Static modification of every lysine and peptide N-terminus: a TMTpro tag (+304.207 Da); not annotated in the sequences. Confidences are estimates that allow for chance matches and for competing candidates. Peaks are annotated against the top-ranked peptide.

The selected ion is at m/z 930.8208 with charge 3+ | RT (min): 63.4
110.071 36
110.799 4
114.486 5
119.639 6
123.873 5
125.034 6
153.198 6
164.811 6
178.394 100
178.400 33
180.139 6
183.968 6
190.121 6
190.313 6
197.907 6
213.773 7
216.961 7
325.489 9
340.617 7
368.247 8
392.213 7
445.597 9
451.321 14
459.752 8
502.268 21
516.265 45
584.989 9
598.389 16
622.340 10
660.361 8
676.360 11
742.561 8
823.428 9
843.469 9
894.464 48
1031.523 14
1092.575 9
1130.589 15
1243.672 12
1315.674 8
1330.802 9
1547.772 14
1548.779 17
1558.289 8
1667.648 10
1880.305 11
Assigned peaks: 451.321 -> y1, 598.389 -> y2, 843.469 -> y4, 1547.772 -> y10, 676.360 -> b3, 823.428 -> b4, 894.464 -> b5, 1031.523 -> b6, 516.265 -> b6 2+, 1130.589 -> b7, 1243.672 -> b8, 622.340 -> b8 2+, 110.071 -> H immonium, 1548.779 -> y10 M+1
ID: QENFAHVLPEETTFNMFK - firm
PTMs: only the fixed ones | Elemental formula: C115[13C]14H194N26[15N]4O36S | Bond coverage: 9 of 17 | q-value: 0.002 | Organism: Saccharomyces cerevisiae | Observed mass: 2789.441 Da | Residues whose order the peaks leave open: Q1-N3, P9-F14, N15-M16

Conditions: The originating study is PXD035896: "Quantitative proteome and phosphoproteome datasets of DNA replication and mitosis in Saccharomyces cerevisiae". Source organism: Saccharomyces cerevisiae. Conditions of this sample: strain: W303; material: cells; genotype: wild type; medium: YEPD (yeast extract, peptone, glucose); method: TMT isobaric labelling. The protein sample was treated with trypsin for digestion. Fragmentation by HCD.